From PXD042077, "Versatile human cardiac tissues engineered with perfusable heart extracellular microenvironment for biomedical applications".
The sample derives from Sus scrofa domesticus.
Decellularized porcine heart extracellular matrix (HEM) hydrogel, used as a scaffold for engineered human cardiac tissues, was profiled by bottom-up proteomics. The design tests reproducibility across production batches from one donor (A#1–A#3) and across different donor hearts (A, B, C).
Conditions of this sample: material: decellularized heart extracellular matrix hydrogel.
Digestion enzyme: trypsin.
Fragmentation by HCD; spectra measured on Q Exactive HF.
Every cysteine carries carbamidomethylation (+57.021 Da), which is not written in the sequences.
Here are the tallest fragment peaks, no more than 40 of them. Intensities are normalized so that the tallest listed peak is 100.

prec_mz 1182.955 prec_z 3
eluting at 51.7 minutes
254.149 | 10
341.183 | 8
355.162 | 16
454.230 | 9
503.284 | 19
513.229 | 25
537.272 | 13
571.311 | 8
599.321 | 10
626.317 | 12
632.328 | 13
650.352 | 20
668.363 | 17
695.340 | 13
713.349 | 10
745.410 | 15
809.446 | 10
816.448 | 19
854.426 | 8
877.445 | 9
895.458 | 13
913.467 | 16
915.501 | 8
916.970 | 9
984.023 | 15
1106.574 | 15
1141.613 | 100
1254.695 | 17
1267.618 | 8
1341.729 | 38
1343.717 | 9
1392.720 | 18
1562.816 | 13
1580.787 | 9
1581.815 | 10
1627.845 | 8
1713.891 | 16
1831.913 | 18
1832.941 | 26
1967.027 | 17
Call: GEGAGIDVTLPAGEVTLPGVSGDISLPEVALEGLEGK (0.90)
Modified residues: none
Matched intensity: 61%
Backbone bonds with an ion: 11 of 36
Stretches of unproven order: G1-L10, P11-E14, V15-L17, P18-V20, S21-I24, P27-V29, G33-K37
Fragment ions:
  254.149 internal-PGV
  341.183 internal-PGVS
  355.162 internal-PAGE
  454.230 internal-PAGEV
  503.284 y5
  513.229 internal-PGVSGD
  571.311 y11^2+
  632.328 y6
  745.410 y7
  816.448 y8
  895.458 b10-18
  913.467 b10
  984.023 y20^2+
  1141.613 y11
  1254.695 y12
  1267.618 b14
  1341.729 y13
  1562.816 b17-18
  1713.891 y17
  1967.027 y20